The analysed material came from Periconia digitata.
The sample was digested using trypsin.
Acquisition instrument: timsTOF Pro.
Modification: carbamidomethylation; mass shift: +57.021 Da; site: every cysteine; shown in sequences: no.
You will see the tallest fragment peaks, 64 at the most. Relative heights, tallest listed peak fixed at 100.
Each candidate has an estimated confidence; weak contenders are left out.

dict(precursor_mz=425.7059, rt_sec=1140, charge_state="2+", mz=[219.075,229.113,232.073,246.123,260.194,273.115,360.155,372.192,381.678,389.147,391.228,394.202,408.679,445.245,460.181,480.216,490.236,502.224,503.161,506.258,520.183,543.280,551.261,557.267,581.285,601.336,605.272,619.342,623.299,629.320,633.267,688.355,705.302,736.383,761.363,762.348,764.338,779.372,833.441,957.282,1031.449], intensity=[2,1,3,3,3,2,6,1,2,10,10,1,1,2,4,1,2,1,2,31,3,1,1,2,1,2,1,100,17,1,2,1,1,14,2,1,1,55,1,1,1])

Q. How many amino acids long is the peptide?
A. The peptide is 7 residues long.

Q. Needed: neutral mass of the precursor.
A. Using (m/z − 1.00728) × 2, the mass is 849.397 Da.

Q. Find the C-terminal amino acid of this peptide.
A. Lysine (K).

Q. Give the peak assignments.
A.
260.194  y2 +LK
506.258  y4 +DM
619.342  y5 +I
779.372  y6 +C
232.073  b2 +AC
460.181  b4 +ID
601.336  y5-H2O
761.363  y6-H2O
762.348  y6-NH3
381.678  y6-NH3(2+)
360.155  IDM internal
389.147  CID internal
520.183  CIDM internal

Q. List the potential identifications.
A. ACIDMLK (very strong, 99%)

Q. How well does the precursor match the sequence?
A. m/z calculated: 425.7117. Resulting error: -13.6 ppm.

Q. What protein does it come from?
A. Bleomycin hydrolase (PDIGIT_LOCUS3864, A0A9W4U6T5), residues 437 to 443.